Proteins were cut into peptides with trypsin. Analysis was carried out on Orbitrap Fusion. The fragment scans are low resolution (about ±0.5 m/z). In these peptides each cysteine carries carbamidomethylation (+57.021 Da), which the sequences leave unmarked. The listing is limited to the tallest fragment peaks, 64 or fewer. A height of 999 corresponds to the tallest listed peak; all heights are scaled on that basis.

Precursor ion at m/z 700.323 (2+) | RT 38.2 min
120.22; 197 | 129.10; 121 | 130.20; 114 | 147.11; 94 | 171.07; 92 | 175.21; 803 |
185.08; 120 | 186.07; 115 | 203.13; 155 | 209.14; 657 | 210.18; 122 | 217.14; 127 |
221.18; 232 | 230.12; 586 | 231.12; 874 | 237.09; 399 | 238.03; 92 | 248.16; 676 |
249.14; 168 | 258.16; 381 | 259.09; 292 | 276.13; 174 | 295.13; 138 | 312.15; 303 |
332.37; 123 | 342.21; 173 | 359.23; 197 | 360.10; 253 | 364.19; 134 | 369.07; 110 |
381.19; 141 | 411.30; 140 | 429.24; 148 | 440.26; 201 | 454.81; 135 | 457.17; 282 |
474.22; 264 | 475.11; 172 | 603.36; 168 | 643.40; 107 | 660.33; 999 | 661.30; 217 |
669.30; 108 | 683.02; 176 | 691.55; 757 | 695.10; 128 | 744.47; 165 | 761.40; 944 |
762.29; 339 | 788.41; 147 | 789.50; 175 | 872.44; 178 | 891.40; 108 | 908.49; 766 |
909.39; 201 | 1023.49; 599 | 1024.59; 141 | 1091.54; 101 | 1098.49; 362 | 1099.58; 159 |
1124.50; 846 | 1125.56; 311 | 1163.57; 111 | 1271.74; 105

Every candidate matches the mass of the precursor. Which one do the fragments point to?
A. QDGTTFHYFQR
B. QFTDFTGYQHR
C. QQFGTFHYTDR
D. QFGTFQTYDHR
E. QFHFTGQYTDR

Answer: B
Matched b and y ions per candidate: 3 for A, 13 for B, 3 for C, 6 for D and 6 for E.

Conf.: confident
Annotation: 175.21: y1+ | 312.15: y2+ | 440.26: y3+ | 603.36: y4+ | 660.33: y5+ | 761.40: y6+ | 381.19: y6++ | 908.49: y7+ | 454.81: y7++ | 1023.49: y8+ | 1124.50: y9+ | 1271.74: y10+ | 276.13: b2+ | 295.13: y2-NH3+ | 891.40: y7-NH3+ | 258.16: b2-H2O+ | 359.23: b3-H2O+ | 360.10: b3-NH3+ | 474.22: b4-H2O+ | 248.16: a2+ | 691.55: prec-H2O++ | 120.22: imm. F | 661.30: y5+ isotope | 762.29: y6+ isotope | 909.39: y7+ isotope | 1024.59: y8+ isotope | 1125.56: y9+ isotope